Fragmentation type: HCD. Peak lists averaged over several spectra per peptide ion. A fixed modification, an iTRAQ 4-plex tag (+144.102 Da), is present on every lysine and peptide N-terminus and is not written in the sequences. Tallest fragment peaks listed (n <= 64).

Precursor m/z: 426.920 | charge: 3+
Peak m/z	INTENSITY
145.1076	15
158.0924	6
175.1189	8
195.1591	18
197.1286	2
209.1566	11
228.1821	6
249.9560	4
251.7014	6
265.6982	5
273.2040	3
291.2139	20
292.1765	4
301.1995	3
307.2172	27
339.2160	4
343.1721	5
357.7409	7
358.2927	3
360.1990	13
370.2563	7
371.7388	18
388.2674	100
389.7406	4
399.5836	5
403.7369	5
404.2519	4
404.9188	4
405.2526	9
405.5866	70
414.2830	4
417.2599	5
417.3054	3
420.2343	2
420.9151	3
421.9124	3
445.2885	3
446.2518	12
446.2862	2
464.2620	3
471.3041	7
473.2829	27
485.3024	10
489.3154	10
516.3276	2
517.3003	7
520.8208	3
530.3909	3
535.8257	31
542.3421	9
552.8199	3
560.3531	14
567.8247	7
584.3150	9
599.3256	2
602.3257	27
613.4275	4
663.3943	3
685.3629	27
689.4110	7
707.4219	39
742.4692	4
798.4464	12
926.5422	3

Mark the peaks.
[(175.1189, "y1"), (360.1990, "y3"), (473.2829, "y4"), (602.3257, "y5"), (417.3054, "b1"), (209.1566, "b1 2+"), (530.3909, "b2"), (265.6982, "b2 2+"), (339.2160, "b3 2+"), (403.7369, "b4 2+"), (517.3003, "b6 2+"), (552.8199, "b7 2+"), (158.0924, "y1-NH3"), (343.1721, "y3-NH3"), (584.3150, "y5-H2O"), (685.3629, "y6-CH4SO"), (798.4464, "y7-CH4SO"), (613.4275, "b3-CH4SO"), (742.4692, "b4-CH4SO"), (405.5866, "p-CH4SO 3+"), (420.9151, "p-H2O 3+"), (145.1076, "cleaved tag")]

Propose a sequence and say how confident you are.
KIM[+15.9949]EINAR
Confidence: 0.99

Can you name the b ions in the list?
b1, b2, b3, b4, b6 and b7.

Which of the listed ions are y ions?
y1, y3, y4 and y5.

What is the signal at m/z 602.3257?
The ion y5 gives the peak at m/z 602.3257; it corresponds to the last 5 residues (EINAR), charge 1+.